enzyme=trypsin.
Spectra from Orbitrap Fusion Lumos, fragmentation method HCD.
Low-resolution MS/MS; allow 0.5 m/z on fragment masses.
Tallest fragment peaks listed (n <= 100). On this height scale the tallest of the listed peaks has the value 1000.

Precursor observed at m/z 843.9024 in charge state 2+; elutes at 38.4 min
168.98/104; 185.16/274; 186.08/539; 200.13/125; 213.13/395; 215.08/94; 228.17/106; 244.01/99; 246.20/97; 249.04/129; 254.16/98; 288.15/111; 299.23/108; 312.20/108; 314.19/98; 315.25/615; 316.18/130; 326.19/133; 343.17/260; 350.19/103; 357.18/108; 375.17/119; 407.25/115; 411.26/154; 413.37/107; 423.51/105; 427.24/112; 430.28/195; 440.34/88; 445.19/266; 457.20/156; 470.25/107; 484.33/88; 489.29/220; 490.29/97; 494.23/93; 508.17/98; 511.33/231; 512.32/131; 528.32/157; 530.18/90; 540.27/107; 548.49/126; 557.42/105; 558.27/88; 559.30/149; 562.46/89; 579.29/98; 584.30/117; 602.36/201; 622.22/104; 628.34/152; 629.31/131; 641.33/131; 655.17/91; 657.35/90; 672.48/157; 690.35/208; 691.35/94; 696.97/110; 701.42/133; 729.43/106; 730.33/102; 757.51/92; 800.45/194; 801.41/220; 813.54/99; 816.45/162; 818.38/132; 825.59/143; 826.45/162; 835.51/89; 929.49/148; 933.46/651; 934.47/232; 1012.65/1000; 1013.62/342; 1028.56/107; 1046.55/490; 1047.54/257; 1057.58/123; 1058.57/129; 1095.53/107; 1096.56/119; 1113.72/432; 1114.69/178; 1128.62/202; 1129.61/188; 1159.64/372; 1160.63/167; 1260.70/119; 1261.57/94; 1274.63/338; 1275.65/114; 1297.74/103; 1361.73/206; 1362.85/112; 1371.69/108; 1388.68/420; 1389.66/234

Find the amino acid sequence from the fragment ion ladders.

At charge 2+, a precursor m/z of 843.9024 gives a neutral mass of 1685.790 Da.

Series: y; read from: C-terminus; start: water plus a proton (19.018):
y ion 315.25: +296.23 = an unread stretch
y ion 430.28: +115.03 = D
y ion 559.30: +129.02 = E
y ion 690.35: +131.05 = M
y ion 818.38: +128.03 = K/Q
y ion 933.46: +115.08 = D
y ion 1046.55: +113.09 = L/I
y ion 1159.64: +113.09 = L/I
y ion 1274.63: +114.99 = D
y ion 1388.68: +114.05 = N
Last y -> MH+ (whole peptide): 298.12 = an unread stretch

We read the b series from the N-terminus, starting from a proton (1.007):
b2 186.08: +185.07 = a gap, perhaps A + N, or G + K/Q
b3 299.23: +113.15 = L/I
b5 528.32: +229.09 = a gap, perhaps D + N, or K/Q + T
b6 641.33: +113.01 = L/I
b ion 1128.62: +487.29 = an unread stretch

The steps fix [gap 185.07]LNDLLD(K/Q)MED[gap 296.23], where a mass stands for residues that they leave open. L stands for leucine or isoleucine, which have the same mass.

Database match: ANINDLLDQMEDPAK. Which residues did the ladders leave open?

185.07 = AN (calculated 185.080)
296.23 = PAK (calculated 296.185)
Total: 1685.793 Da calculated, 1685.790 Da from the precursor.

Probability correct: 99%
Marked peaks:
b2	186.08
b3	299.23
y3	315.25
y4	430.28
b5-NH3	511.33
b5	528.32
y5	559.30
b6	641.33
y6	690.35
y6 isotope	691.35
y7-H2O	800.45
y7-NH3	801.41
y7	818.38
y8	933.46
y8 isotope	934.47
y9-H2O	1028.56
y9	1046.55
y9 isotope	1047.54
b10	1128.62
y10	1159.64
y10 isotope	1160.63
y11	1274.63
y11 isotope	1275.65
y12-NH3	1371.69
y12	1388.68
y12 isotope	1389.66